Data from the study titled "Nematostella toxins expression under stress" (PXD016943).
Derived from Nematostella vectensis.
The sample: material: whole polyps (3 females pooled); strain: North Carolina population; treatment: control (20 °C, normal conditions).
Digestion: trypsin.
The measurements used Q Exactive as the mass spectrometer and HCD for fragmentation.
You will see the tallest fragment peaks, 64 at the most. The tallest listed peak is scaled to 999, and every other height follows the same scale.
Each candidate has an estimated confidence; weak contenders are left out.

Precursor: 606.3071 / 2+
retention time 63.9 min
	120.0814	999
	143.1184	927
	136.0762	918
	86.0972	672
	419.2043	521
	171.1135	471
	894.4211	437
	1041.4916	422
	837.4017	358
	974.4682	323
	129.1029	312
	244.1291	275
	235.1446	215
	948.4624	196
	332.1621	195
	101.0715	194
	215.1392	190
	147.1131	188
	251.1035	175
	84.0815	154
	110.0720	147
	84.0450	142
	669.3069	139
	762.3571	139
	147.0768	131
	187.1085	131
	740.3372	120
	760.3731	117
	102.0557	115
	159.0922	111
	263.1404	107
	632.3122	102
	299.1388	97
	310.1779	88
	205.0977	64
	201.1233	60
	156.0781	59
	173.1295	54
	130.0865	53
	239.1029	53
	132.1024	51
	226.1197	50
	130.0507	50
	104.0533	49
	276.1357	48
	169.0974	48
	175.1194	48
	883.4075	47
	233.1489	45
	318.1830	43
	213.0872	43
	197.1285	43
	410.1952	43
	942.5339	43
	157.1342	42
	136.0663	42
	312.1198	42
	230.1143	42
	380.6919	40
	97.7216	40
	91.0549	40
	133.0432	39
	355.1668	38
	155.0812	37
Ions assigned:
- y1 +K, 147.1131
- y2 +Y, 310.1779
- y5 +TEE, 669.3069
- y7 +PA, 837.4017
- y7^2, 419.2043
- y8 +G, 894.4211
- y9 +F, 1041.4916
- b2 +AV, 171.1135
- b3 +F, 318.1830
- y1-18, 129.1029
- y1-17, 130.0865
- y7-18^2, 410.1952
- a2, 143.1184
- GP internal, 155.0812
- PA internal, 169.0974
- FG internal, 205.0977
- GPA internal, 226.1197
- Imm-E-18, 84.0450
- Imm-K-17, 84.0815
- Imm-E, 102.0557
- Imm-F, 120.0814
- Imm-Y, 136.0762
What it could be:
1) AVFGPATEEYK | 99%
Precursor mass error: +10.4 ppm | Bond coverage: 6 of 10 | From protein: V-type proton ATPase subunit E (NEMVEDRAFT_v1g237075, A7SAS6) | Position in protein: 146-156 | Measured neutral mass: 1210.600 Da | Order not shown by the fragments: A1-V2, P5-A6, T7-E9